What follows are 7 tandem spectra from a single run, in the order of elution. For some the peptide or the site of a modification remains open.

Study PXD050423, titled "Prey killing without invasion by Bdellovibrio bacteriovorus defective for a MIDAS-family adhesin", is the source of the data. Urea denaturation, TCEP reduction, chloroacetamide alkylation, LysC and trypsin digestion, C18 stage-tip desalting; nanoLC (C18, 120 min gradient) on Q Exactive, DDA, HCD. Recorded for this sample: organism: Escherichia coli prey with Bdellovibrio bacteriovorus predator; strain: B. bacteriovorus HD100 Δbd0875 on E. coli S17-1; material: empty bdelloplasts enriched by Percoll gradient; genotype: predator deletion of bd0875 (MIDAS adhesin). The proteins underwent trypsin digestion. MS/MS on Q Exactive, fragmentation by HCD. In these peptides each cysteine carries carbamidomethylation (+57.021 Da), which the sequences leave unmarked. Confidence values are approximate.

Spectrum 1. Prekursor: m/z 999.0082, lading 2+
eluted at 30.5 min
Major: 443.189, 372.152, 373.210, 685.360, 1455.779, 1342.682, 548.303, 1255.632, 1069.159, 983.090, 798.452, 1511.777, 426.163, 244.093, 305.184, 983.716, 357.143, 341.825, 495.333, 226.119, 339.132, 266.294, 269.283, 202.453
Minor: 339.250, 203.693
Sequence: NEQAVISPSWSIHSGVGTK
Chance of being right: 99%
Mass error: +0.2 ppm
Matched intensity: 57%
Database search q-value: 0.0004
Assignments: 244.093 [b2], 305.184 [y3], 372.152 [b3], 426.163 [b4-NH3], 443.189 [b4], 548.303 [y6], 685.360 [y7], 798.452 [y8], 1255.632 [y12], 1342.682 [y13], 1455.779 [y14]

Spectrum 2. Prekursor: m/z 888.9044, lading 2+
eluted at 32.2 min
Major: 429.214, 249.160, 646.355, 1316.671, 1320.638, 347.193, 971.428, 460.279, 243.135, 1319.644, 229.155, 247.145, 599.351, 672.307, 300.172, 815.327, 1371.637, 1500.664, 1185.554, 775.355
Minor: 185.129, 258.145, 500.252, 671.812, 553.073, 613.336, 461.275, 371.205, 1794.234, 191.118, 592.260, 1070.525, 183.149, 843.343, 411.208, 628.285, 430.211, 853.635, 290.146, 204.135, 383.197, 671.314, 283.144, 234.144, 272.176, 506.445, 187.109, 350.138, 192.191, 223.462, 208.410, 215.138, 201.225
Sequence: LYEGETLGVVGESGCGK with a sodium ion in place of a proton (+21.982 Da) (unlocalised)
Chance of being right: 40%
Assignments: 187.109 [y2-NH3], 204.135 [y2], 249.160 [a2], 592.260 [b5], 815.327 [y8], 971.428 [y10], 1185.554 [y12], 1371.637 [y14], 1500.664 [y15]

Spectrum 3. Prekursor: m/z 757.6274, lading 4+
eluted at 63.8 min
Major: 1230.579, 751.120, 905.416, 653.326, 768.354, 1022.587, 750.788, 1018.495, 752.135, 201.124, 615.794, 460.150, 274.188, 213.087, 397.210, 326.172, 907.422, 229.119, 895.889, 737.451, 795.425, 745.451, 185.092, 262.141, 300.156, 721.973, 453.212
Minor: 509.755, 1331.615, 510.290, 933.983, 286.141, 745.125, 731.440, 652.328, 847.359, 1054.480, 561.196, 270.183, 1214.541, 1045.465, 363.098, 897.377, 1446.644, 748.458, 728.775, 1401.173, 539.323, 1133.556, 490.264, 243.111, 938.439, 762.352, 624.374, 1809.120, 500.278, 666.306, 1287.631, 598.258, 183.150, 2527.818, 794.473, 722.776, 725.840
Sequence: VKPDLAIGIDITPSCDTPDLHDYSEVR via the M+1 peak
Chance of being right: 99%
Matched intensity: 63%
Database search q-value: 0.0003
Assignments: 185.092 [internal PS], 201.124 [internal DL-CO], 213.087 [internal PD], 229.119 [internal DL], 274.188 [y2], 286.141 [internal GID], 300.156 [internal DLA], 326.172 [internal PDL], 363.098 [internal SCD], 397.210 [internal PDLA], 453.212 [y7^2+], 460.150 [internal PSCD], 490.264 [y4], 509.755 [y8^2+], 510.290 [internal PDLAI], 561.196 [internal PSCDT], 615.794 [y10^2+], 624.374 [b6], 653.326 [y5], 666.306 [y11^2+], 737.451 [b7], 768.354 [y6], 794.473 [b8], 847.359 [y14^2+], 895.889 [y15^2+], 905.416 [y7], 1018.495 [y8], 1022.587 [b10], 1230.579 [y10], 1331.615 [y11], 1446.644 [y12]

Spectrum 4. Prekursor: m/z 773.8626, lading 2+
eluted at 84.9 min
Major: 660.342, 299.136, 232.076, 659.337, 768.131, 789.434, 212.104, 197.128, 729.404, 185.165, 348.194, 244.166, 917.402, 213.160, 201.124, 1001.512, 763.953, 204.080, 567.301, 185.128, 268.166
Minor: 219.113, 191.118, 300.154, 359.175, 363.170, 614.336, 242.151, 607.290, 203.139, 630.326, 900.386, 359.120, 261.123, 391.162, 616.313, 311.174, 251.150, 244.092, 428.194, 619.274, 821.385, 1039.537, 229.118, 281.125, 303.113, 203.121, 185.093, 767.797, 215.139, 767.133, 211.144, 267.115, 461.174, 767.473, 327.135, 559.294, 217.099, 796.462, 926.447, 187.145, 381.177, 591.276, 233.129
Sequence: FAGDDLPSNPVACAL
Chance of being right: 85%
Mass error: -1.7 ppm
Matched intensity: 14%
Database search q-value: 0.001
Assignments: 185.128 [y2-H2O], 191.118 [a2], 203.139 [y2], 219.113 [b2], 363.170 [y3], 391.162 [b4], 591.276 [a6], 619.274 [b6], 630.326 [y6], 917.402 [b9]

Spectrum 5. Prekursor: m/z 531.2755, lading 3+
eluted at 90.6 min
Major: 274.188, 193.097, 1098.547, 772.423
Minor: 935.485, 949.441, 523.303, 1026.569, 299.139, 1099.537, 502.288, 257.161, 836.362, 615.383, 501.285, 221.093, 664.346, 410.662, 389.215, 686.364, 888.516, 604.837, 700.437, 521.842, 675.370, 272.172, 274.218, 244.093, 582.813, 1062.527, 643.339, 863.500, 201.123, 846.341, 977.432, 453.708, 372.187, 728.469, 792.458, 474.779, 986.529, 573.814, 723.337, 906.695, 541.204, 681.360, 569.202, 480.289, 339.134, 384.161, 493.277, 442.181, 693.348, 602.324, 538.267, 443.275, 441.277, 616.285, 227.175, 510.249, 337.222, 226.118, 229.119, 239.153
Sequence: unassigned

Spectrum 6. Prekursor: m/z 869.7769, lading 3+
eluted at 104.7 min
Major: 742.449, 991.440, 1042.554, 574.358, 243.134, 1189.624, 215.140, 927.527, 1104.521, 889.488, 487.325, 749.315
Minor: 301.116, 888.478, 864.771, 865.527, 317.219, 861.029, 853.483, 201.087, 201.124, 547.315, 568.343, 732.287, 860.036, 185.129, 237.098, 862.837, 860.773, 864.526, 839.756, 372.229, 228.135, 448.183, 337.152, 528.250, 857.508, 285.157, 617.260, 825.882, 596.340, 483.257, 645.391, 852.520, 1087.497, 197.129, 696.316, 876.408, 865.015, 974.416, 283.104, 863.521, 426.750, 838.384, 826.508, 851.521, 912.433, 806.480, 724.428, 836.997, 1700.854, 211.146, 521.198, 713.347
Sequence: IELGGENYDIIAEFN[Deamidated]GQPASGLGIK via the M+1 peak
Chance of being right: 90%
Matched intensity: 58%
Assignments: 185.129 [internal IA], 201.087 [internal AE], 215.140 [a2], 228.135 [internal LGG], 243.134 [b2], 283.104 [internal GEN-H2O], 301.116 [internal GEN], 317.219 [y3], 426.750 [y9-H2O^2+], 448.183 [internal FN[Deamidated]GQ], 483.257 [internal PASGLG], 487.325 [y5], 574.358 [y6], 645.391 [y7], 696.316 [b7-NH3], 713.347 [b7], 742.449 [y8], 853.483 [y9-NH3], 876.408 [b8], 927.527 [y10], 974.416 [b9-NH3], 991.440 [b9], 1042.554 [y11], 1087.497 [b10-NH3], 1104.521 [b10], 1189.624 [y12]

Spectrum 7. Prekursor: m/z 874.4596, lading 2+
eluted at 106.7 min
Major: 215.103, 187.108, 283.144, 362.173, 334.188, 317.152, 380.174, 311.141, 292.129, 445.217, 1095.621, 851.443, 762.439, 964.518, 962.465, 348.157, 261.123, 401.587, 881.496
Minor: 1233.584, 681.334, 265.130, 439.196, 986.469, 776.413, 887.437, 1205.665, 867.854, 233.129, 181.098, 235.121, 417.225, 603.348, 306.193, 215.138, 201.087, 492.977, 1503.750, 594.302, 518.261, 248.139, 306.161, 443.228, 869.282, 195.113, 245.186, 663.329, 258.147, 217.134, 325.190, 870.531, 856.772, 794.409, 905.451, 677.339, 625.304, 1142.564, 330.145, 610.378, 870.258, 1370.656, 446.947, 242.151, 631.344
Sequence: DVFYQPVHPYSIGLL
Chance of being right: 60%
Assignments: 187.108 [a2], 215.103 [b2], 245.186 [y2], 258.147 [internal SIG], 325.190 [internal QPV], 330.145 [internal PYS-H2O], 334.188 [internal PVH], 348.157 [internal PYS], 362.173 [b3], 439.196 [internal FYQ], 518.261 [internal PYSIG], 594.302 [internal PVHPY], 631.344 [internal PYSIGL], 681.334 [internal PVHPYS], 762.439 [y7], 881.496 [y8-H2O], 986.469 [b8], 1095.621 [y10], 1205.665 [y11-H2O]